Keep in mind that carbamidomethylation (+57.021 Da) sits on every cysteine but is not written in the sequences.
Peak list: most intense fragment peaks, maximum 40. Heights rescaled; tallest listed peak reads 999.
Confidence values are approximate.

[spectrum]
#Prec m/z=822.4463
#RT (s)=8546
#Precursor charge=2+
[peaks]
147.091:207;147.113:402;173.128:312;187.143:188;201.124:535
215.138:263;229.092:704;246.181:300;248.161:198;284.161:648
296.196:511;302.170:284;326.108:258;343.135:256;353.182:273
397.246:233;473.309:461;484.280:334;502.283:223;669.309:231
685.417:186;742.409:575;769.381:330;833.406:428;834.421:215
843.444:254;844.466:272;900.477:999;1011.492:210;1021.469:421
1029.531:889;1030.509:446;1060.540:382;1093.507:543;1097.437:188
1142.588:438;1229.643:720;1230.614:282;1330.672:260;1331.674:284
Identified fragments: {"147.113": "y1", "246.181": "y2", "473.309": "y5", "742.409": "y8", "843.444": "y9", "900.477": "y10", "1029.531": "y11", "1142.588": "y12", "1229.643": "y13", "1330.672": "y14", "201.124": "b2", "502.283": "b5", "1011.492": "y11-H2O", "296.196": "b3-H2O", "397.246": "b4-H2O", "484.280": "b5-H2O", "173.128": "a2", "187.143": "LT-CO internal", "215.138": "LT internal", "284.161": "SLT-H2O internal", "302.170": "SLT internal", "1331.674": "y14 M+1"}
Best hit: LSLTSIEGTGPDGGIVK
Posterior probability: 0.99
Modified residues: none | Chemical formula: C71H122N18O26 | Bonds covered: 11 of 16 | Protein match: Acetyltransferase component of pyruvate dehydrogenase complex (LOC112286355, A0A2K1K3I3) | Precursor neutral mass: 1642.878 Da

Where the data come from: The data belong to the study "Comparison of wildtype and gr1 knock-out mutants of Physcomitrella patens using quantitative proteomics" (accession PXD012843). The sample was taken from Physcomitrium patens. Conditions of this sample: material: protonema; treatment: low light; mixed genotypes: wild type background (plastid roGFP2 sensor line) and gr1 knockout. Digestion enzyme: trypsin. Fragment spectra were generated by HCD and measured on Q Exactive.